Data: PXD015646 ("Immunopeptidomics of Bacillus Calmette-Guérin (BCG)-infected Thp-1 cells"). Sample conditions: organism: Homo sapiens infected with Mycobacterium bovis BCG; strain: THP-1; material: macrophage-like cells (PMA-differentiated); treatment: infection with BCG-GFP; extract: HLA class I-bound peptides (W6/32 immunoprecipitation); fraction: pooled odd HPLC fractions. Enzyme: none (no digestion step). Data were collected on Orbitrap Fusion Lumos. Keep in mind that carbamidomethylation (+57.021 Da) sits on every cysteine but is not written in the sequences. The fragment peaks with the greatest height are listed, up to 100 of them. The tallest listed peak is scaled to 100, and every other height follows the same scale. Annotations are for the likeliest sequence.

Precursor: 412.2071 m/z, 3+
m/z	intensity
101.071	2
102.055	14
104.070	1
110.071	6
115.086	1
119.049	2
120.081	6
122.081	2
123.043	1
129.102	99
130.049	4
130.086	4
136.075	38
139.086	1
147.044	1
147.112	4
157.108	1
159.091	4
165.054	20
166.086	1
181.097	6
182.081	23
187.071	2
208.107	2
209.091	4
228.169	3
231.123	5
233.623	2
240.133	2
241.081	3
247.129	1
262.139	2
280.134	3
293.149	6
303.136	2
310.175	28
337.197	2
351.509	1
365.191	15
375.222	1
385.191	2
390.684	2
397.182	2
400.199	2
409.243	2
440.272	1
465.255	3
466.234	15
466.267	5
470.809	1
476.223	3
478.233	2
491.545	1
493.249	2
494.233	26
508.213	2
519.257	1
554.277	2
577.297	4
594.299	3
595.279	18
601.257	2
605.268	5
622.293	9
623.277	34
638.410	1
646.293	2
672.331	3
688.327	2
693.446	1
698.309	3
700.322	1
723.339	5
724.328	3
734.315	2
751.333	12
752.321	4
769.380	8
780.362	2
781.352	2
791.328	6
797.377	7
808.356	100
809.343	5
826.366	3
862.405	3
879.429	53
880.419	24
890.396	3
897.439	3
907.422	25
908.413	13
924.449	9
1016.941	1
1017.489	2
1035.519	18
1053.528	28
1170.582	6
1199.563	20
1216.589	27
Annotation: y1 +Y = 182.081, y2 +K = 310.175, y3 +V = 409.243, y4 +G = 466.267, b7 = 826.366, b9 +VK = 1053.528, y2-NH3 = 293.149, y5-H2O = 577.297, b2-H2O = 208.107, b2-NH3 = 209.091, b3-NH3 = 365.191, b4-H2O = 493.249, b4-NH3 = 494.233, b4-H2O++ = 247.129, b5-H2O = 622.293, b5-NH3 = 623.277, b6-H2O = 751.333, b6-NH3 = 752.321, b7-H2O = 808.356, b7-NH3 = 809.343, b8-H2O = 907.422, b8-NH3 = 908.413, b9-H2O = 1035.519, a1 = 101.071, int EG = 187.071, int VK = 228.169, int PREEEG = 698.309, immonium E = 102.055, immonium Y = 136.075
Proposed peptides:
* QPREEEGVKY | 90%
Modifications: none
Molecular formula: C53H83N15O19
Calculated monoisotopic mass: 1233.5990 Da
Precursor error: +0.4 ppm
Intensity explained: 49%
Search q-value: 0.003
Source protein: DEP domain-containing mTOR-interacting protein (DEPTOR, Q8TB45)
Residues: 152-161
Precursor neutral mass: 1233.599 Da
Order not fixed by the main ion series: Q1-E6